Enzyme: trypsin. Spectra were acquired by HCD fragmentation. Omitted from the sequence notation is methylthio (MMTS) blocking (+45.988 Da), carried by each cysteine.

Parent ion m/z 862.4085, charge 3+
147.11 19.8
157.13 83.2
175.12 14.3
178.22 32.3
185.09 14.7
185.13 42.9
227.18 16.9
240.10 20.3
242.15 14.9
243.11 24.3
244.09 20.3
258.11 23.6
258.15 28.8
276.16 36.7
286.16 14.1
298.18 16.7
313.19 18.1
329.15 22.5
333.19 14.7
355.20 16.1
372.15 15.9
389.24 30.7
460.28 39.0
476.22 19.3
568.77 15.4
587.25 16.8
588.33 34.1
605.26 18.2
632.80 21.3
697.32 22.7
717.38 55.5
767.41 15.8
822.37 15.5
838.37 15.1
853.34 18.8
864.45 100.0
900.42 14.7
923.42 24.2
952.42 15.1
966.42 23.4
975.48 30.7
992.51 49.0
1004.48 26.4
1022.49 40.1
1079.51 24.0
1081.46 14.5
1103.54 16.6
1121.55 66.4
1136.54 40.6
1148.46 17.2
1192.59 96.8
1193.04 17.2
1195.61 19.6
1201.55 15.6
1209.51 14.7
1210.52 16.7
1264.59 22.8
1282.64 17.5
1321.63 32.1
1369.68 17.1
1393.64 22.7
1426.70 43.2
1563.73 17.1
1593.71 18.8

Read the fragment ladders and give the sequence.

Converting the precursor at m/z 862.4085 (3+) to neutral mass gives 2584.204 Da.

y ions read from the C-terminal end; the starting point is water plus a proton (19.018):
y1 147.11: +128.09 = K
y2 276.16: +129.05 = E
y3 389.24: +113.08 = L/I
y4 460.28: +71.04 = A
y5 588.33: +128.05 = Q
y6 717.38: +129.05 = E
y7 864.45: +147.07 = F
y8 992.51: +128.06 = Q
y9 1121.55: +129.04 = E
y10 1192.59: +71.04 = A
y11 1321.63: +129.04 = E
y13 1563.73: +242.10 = a gap (could be N + Q, in either order)
Gap between the last y ion and the whole peptide (MH+): 1021.48 = unidentified residues

b ions: N-terminus first, starting mass one proton (1.007):
b2 185.13: +184.12 = a gap (could be A + L/I, in either order)
b3 313.19: +128.06 = Q
b 822.37: +509.18 = unidentified residues
b 923.42: +101.05 = T
b 1022.49: +99.07 = V
b 1136.54: +114.05 = N
b 1264.59: +128.05 = Q
b 1393.64: +129.05 = E
b 1593.71: +200.07 = a gap (could be A + E, in either order)

Together the steps give <184.12>Q<509.18>TVNQEAEQFEQALEK, with each open stretch written as its mass. Read L as L or I.

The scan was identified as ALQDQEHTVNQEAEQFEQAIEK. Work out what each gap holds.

The gap of 184.12 is AL, calculated 184.121.
The gap of 509.18 is DQEH, calculated 509.187.
Whole peptide: calculated 2584.204 Da, measured 2584.204.

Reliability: confident, 99%
Assignments:
864.45,y7
1192.59,y10
157.13,a2
1121.55,y9
717.38,y6
992.51,y8
185.13,b2
1136.54,b10
1022.49,b9
460.28,y4
276.16,y2
588.33,y5
1321.63,y11
389.24,y3
975.48,y8-NH3
258.15,y2-H2O
1004.48,b9-H2O
243.11,int. NQ
923.42,b8
1079.51,y18++
258.11,int. QE
1264.59,b11
697.32,b12++
1393.64,b12
329.15,int. QEA
632.80,b11++
240.10,int. QE-H2O
244.09,int. QD
147.11,y1
476.22,int. AEQF
1593.71,b14
313.19,b3
1563.73,y13
1103.54,y9-H2O
372.15,int. QDQ
822.37,b7
568.77,b10++
242.15,int. LQ
286.16,y5-NH3++